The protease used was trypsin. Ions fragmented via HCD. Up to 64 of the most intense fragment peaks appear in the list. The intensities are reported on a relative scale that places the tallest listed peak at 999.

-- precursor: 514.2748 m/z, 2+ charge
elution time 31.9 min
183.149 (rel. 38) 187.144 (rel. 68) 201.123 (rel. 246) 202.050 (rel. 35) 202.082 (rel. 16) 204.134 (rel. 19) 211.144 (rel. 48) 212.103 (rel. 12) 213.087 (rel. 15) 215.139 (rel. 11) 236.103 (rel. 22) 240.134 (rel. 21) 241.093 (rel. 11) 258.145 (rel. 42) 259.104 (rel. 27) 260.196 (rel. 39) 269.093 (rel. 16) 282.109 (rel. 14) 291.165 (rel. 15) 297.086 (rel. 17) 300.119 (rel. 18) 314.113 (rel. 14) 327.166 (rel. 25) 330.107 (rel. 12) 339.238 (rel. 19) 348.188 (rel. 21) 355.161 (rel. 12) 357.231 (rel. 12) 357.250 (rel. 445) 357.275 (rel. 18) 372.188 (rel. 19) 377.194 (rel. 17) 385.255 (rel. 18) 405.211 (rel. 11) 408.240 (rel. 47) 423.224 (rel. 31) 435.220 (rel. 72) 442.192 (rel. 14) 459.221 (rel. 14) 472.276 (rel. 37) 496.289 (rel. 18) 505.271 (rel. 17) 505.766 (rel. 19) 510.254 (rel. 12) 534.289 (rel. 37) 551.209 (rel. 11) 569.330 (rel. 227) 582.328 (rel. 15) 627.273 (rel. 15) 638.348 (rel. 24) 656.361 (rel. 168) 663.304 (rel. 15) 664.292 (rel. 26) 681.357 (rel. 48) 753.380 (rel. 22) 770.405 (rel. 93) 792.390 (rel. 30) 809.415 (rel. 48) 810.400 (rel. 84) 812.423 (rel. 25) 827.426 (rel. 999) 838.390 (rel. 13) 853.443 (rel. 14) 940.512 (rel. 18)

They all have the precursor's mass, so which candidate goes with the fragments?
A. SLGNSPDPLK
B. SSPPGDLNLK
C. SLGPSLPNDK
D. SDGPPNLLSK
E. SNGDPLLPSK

A

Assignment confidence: 0.99
Identified fragments:
int PL-CO: 183.149
b2: 201.123
int NS: 202.082
int PL: 211.144
int PD: 213.087
b3-H2O: 240.134
int GNS-H2O: 241.093
b3: 258.145
int GNS: 259.104
y2: 260.196
int SPD-H2O: 282.109
int SPD: 300.119
y3-H2O: 339.238
b4-NH3: 355.161
y3: 357.250
b4: 372.188
y7-NH3 2+: 377.194
y8-H2O 2+: 405.211
int PDPL: 423.224
b5-NH3: 442.192
b5: 459.221
y4: 472.276
parent-H2O 2+: 505.271
parent-NH3 2+: 505.766
y5: 569.330
y6-H2O: 638.348
y6: 656.361
y7-NH3: 753.380
y7: 770.405
y8-H2O: 809.415
y8-NH3: 810.400
y8: 827.426
y9: 940.512